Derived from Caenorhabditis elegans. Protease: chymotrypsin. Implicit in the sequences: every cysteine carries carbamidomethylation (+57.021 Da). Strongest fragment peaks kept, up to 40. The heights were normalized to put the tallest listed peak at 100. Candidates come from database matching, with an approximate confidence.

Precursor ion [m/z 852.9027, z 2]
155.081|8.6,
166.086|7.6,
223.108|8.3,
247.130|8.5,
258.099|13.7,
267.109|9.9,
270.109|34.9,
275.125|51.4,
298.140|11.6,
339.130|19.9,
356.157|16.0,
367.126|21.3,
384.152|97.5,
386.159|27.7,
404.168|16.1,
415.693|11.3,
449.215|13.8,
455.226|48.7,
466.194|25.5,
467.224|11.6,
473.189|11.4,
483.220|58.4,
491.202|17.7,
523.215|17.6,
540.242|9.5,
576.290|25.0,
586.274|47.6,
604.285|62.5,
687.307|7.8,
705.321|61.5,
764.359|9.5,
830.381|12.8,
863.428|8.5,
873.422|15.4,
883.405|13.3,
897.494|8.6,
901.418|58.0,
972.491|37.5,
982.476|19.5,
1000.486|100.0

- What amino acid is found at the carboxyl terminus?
  Phenylalanine, written F.

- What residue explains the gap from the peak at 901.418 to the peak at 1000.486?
  Gap: 99.068 | Match: valine (V) | Residue mass: 99.068

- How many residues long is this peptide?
  Residue count: 16.

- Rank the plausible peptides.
  HHESLPEAVPGDNVGF
How sure: 0.99

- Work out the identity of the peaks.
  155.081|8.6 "int(PG)",
166.086|7.6 "y1",
223.108|8.3 "y2",
247.130|8.5 "a2",
258.099|13.7 "unknown",
267.109|9.9 "int(HE)",
270.109|34.9 "int(PGD)",
275.125|51.4 "b2",
298.140|11.6 "int(PEA)",
339.130|19.9 "unknown",
356.157|16.0 "unknown",
367.126|21.3 "unknown",
384.152|97.5 "int(PGDN)",
386.159|27.7 "b3-H2O",
404.168|16.1 "b3",
415.693|11.3 "unknown",
449.215|13.8 "unknown",
455.226|48.7 "unknown",
466.194|25.5 "unknown",
467.224|11.6 "int(HESL)",
473.189|11.4 "b4-H2O",
483.220|58.4 "int(PGDNV)",
491.202|17.7 "b4",
523.215|17.6 "unknown",
540.242|9.5 "int(PGDNVG)",
576.290|25.0 "a5",
586.274|47.6 "b5-H2O",
604.285|62.5 "b5",
687.307|7.8 "y7-H2O",
705.321|61.5 "y7",
764.359|9.5 "unknown",
830.381|12.8 "b7",
863.428|8.5 "unknown",
873.422|15.4 "a8",
883.405|13.3 "b8-H2O",
897.494|8.6 "unknown",
901.418|58.0 "b8",
972.491|37.5 "a9",
982.476|19.5 "b9-H2O",
1000.486|100.0 "b9"

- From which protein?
  Elongation factor 1-alpha (eef-1A.1, P53013), residues 295 to 310.

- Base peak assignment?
  What appears at m/z 1000.486 is b9, namely the first 9 residues (HHESLPEAV), charge 1+.

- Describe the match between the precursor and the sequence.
  Since the calculated m/z is 852.9025, the error works out to +0.3 ppm.